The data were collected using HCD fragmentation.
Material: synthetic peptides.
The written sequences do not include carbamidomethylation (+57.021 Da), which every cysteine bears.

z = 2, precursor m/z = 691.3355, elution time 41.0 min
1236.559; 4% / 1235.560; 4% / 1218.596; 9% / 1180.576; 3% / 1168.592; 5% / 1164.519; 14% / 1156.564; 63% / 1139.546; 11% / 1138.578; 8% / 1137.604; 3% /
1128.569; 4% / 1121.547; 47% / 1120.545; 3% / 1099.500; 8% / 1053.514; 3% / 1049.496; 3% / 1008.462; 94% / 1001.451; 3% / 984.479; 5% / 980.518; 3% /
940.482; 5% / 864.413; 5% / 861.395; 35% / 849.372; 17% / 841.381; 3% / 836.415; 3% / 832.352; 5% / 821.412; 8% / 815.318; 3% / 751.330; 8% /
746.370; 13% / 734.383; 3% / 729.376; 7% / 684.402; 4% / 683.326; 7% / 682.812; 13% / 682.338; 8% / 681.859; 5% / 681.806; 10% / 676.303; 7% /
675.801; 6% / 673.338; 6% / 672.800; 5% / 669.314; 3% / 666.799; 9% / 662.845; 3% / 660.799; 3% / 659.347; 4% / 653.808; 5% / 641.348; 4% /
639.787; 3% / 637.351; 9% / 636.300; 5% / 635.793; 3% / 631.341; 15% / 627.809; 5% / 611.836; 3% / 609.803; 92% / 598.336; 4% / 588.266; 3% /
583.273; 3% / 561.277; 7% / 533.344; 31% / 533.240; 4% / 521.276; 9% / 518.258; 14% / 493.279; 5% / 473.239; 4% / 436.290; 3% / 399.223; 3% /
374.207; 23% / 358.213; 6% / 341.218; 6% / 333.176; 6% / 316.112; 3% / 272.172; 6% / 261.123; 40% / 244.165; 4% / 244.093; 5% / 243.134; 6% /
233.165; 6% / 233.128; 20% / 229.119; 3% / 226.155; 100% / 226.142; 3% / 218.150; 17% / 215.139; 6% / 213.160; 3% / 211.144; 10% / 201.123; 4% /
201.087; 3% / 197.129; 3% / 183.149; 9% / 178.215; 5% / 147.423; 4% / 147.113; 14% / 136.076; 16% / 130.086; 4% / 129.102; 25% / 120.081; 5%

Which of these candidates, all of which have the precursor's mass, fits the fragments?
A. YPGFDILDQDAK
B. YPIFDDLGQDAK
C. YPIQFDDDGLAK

Answer: B
Matched b and y ions: 11 for A, 21 for B and 11 for C.

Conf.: firm, 99%
Peak identities:
- 120.08: imm. F
- 129.10: y1-H2O
- 130.09: y1-NH3
- 136.08: imm. Y
- 147.11: y1
- 183.15: internal PI-CO
- 201.12: y2-NH3
- 211.14: internal PI
- 218.15: y2
- 229.12: internal DL
- 233.13: a2
- 244.09: internal QD
- 261.12: b2
- 333.18: y3
- 358.21: internal PIF
- 374.21: b3
- 473.24: internal PIFD
- 493.28: a4
- 518.26: y5
- 521.28: b4
- 561.28: y10(2+)
- 588.27: internal PIFDD
- 609.80: y11(2+)
- 631.34: y6
- 636.30: b5
- 746.37: y7
- 751.33: b6
- 836.42: a7
- 861.40: y8
- 864.41: b7
- 1008.46: y9
- 1049.50: b9
- 1121.55: y10
- 1164.52: b10
- 1218.60: y11
- 1235.56: b11
- 1236.56: b11 iso1